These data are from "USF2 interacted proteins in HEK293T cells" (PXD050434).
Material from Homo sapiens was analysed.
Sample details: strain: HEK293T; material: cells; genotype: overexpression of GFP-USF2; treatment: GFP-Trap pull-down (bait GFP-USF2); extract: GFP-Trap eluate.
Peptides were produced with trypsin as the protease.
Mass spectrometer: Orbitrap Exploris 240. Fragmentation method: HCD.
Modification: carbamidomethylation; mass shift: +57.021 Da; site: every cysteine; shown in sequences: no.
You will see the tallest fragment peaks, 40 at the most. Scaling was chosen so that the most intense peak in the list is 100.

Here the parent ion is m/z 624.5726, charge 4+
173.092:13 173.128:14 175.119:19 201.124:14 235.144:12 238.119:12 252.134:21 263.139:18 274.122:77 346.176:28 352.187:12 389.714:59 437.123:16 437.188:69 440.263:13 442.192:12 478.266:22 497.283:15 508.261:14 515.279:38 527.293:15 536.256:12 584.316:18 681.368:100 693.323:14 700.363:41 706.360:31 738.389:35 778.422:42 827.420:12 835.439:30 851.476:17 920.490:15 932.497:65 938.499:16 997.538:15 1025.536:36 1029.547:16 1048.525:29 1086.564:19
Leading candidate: AADRLPNLSSPSAEGPPGPPSGPAPR [0.99]
Modifications: none
Calculated monoisotopic mass: 2494.2564 Da
Precursor error: +1.9 ppm
Share of listed intensity explained: 60%
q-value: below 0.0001
From protein: Target of Myb1 membrane trafficking protein (TOM1, O60784)
Neutral mass: 2494.261 Da
Identified fragments: internal-LS-CO 173.128, y1 175.119, internal-LS 201.124, internal-GPP 252.134, y8++ 389.714, y4 440.263, internal-PSAEG 442.192, y5 497.283, y11++ 515.279, b5 527.293, y6 584.316, y7 681.368, b7 738.389, y8 778.422, y9 835.439, b8 851.476, b9-H2O 920.490, y10 932.497, b9 938.499, a10 997.538, b10 1025.536, y11 1029.547, y12 1086.564